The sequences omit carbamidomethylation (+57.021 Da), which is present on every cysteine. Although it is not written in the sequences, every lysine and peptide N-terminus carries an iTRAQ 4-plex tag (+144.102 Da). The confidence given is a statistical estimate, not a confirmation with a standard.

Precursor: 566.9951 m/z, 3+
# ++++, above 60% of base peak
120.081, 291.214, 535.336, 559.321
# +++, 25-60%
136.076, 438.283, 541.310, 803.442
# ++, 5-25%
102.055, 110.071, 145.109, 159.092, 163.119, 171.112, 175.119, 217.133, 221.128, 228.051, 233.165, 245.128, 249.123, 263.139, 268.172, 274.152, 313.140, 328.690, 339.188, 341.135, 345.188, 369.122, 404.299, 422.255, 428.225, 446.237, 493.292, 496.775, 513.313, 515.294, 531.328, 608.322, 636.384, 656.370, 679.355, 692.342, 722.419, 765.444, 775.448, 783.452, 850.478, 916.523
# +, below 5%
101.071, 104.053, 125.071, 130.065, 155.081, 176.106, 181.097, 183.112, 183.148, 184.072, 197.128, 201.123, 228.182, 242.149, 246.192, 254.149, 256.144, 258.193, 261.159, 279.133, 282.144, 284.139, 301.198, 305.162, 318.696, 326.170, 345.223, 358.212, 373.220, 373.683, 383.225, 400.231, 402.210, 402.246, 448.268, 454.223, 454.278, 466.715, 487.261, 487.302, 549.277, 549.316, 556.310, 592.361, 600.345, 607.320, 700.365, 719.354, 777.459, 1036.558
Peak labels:
102.055: Imm-E
120.081: Imm-F
145.109: cleaved tag
217.133: int(PF-CO)
221.128: int(FT-CO)
233.165: int(FL-CO)
245.128: int(PF)
249.123: int(FT)
261.159: int(FL)
268.172: y3++
274.152: b1
291.214: y1
318.696: y4++
345.188: b2
358.212: int(LPF)
383.225: y5-H2O++
428.225: b3-H2O
438.283: y2
446.237: b3
531.328: a4
535.336: y3
541.310: b4-H2O
559.321: b4
636.384: y4
656.370: b5
765.444: y5-H2O
775.448: a6
783.452: y5
803.442: b6
916.523: b7
Best candidate: EATLPFLFTPFK
Probability: 99%
Precursor mass error: -0.1 ppm | Intensity explained: 64% | Bond coverage: 11 of 11 | Organism: Mus musculus | Neutral mass: 1697.963 Da | Stretches of unproven order: none

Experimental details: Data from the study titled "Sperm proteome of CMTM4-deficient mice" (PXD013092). Biological source: Mus musculus. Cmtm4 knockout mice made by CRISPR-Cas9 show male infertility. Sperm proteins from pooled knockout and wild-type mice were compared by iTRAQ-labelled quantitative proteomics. Experimental condition: material: sperm; itraq mix: Cmtm4 knockout and wild type. Proteins were digested with trypsin. Measurements were performed with Q Exactive as the instrument.